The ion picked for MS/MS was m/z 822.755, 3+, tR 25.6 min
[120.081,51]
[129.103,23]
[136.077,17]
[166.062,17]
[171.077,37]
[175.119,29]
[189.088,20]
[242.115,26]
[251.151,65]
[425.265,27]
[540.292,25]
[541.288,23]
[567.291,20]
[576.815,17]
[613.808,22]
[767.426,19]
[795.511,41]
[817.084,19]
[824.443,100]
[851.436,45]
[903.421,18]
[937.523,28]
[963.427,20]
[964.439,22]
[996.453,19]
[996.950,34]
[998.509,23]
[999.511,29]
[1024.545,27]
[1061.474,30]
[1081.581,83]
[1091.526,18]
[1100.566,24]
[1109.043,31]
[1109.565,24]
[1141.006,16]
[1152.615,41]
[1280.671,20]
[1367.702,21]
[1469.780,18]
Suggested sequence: LHTSQVNAFTSGAAGSLGNIDLHR
Reliability: confident, 99%
Next best: nothing close
Formula: C105H168N34O35; Monoisotopic mass: 2465.2411 Da; Intensity explained: 62%; Protein match: asparaginase (DEACI_1809, A0A8S0XBE9); Precursor neutral mass: 2465.243 Da
Assigned peaks: 175.119 is y1+ +R | 425.265 is y3+ +LH | 540.292 is y4+ +D | 767.426 is y6+ +NI | 824.443 is y7+ +G | 937.523 is y8+ +L | 1024.545 is y9+ +S | 1081.581 is y10+ +G | 541.288 is y10++ | 1152.615 is y11+ +A | 576.815 is y11++ | 1280.671 is y13+ +GA | 1367.702 is y14+ +S | 251.151 is b2+ +LH | 567.291 is b5+ +TSQ | 851.436 is b8+ +VNA | 998.509 is b9+ +F | 817.084 is p-NH3+++ | 171.077 is internal TS-H2O | 189.088 is internal TS | 120.081 is Imm-F

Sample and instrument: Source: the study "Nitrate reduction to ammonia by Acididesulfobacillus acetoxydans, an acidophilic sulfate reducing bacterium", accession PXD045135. This one is from Acididesulfobacillus acetoxydans. Sample conditions: strain: DSM 29876; material: cells; medium: anoxic basal medium with glycerol and yeast extract; time: mid-exponential phase; treatment: nitrate as electron acceptor (20 mM nitrate). Proteolytic enzyme: trypsin. Fragmentation was carried out by HCD, with Orbitrap Exploris 480 as the instrument.